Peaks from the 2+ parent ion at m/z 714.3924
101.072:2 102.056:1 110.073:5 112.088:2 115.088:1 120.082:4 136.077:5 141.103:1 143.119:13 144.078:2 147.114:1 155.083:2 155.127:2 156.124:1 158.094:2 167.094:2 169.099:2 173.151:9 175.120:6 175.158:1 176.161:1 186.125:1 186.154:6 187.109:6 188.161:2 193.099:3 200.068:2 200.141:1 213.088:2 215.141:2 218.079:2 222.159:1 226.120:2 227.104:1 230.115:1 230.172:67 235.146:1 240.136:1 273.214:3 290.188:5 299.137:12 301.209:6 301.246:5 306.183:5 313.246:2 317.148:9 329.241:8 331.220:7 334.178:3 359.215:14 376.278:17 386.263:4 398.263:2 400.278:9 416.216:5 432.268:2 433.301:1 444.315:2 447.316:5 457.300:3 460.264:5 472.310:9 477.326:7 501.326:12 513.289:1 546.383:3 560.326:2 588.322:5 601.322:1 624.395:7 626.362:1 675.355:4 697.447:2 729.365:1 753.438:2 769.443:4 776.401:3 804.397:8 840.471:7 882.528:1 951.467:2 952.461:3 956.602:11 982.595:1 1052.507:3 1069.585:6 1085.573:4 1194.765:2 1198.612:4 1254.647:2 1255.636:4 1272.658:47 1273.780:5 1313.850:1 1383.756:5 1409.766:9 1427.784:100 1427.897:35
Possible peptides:
1) [TMT6plex]-ETQSEFTK[TMT6plex], probability 99%
Modified residues: a TMT 6/10/11-plex tag on the N-terminus and a TMT 6/10/11-plex tag on K8
Chemical formula: C57[13C]8H104N12[15N]2O21
Calculated mass: 1426.7710 Da
Mass error: -0.5 ppm
Intensity explained: 44%
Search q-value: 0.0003
Protein match: Phasin (phaP1, Q0KBV4)
Residues: 92-99
Protein's organism: Cupriavidus necator
Residues the ladder does not order: none
Fragment ions: 376.28: y1, 477.33: y2, 624.40: y3, 753.44: y4, 840.47: y5, 1069.59: y7, 359.22: b1, 460.26: b2, 588.32: b3, 675.36: b4, 804.40: b5, 951.47: b6, 1052.51: b7, 331.22: a1, 432.27: a2, 560.33: a3, 776.40: a5, 1427.78: precursor, 101.07: Q immonium, 102.06: E immonium, 120.08: F immonium, 230.17: whole tag

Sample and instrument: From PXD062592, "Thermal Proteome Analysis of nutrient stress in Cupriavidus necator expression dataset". Sample species: Cupriavidus necator H16. Conditions of this sample: strain: H16; material: cells. Peptides were generated by digestion with trypsin. Acquisition instrument: Q Exactive. These are deconvoluted peaks, so an ion of higher charge, the precursor included, can appear at its 1+ m/z.